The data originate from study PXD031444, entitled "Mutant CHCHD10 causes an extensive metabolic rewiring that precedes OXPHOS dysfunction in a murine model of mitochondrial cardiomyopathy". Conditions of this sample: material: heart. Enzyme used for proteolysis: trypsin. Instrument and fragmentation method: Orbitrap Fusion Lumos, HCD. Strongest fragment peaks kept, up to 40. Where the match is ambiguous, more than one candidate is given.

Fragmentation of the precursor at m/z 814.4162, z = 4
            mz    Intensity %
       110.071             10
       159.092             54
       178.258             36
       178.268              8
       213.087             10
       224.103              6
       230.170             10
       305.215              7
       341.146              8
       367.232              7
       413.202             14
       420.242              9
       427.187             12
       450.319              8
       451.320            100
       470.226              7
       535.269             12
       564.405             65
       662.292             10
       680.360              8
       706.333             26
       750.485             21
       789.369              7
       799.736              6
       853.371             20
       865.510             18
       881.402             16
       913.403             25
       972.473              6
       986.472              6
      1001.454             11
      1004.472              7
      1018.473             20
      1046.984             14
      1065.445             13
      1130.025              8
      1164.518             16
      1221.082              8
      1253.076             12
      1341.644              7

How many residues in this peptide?
It has 24 residues.

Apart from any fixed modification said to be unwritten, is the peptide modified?
Yes. What should be reported: a TMTpro tag on the N-terminus, oxidation on M5 and a TMTpro tag on K24.

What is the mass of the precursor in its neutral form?
It is 3253.636 Da, since (m/z − 1.00728) × 4 gives that value.

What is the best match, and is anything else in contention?
[TMTpro]-DDGNM[Oxidation]PDVPSHPQDPLGPSLDWLK[TMTpro], 99%

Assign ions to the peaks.
y1 451.320
y2 564.405
Imm-W 159.092
b4 706.333
b14^2+ 913.403
y3 750.485
b5 853.371
b16^2+ 1018.473
y4 865.510
b8 1164.518
int(PSLD) 413.202
b17^2+ 1046.984
b7 1065.445
b2 535.269
b21^2+ 1253.076
b7-CH4SO 1001.454
int(PD) 213.087
Imm-H 110.071
int(PSHPQD) 662.292
b1 420.242
int(PQD) 341.146
b19-H2O^2+ 1130.025
b5-CH4SO 789.369
y3-NH3^2+ 367.232
cleaved tag 305.215

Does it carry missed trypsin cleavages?
No missed cleavages.

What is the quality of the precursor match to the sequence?
m/z (calc) = 814.4125; error = +4.5 ppm.

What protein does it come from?
NADH dehydrogenase [ubiquinone] 1 alpha subcomplex subunit 3 (Ndufa3, Q9CQ91), residues 59 to 82.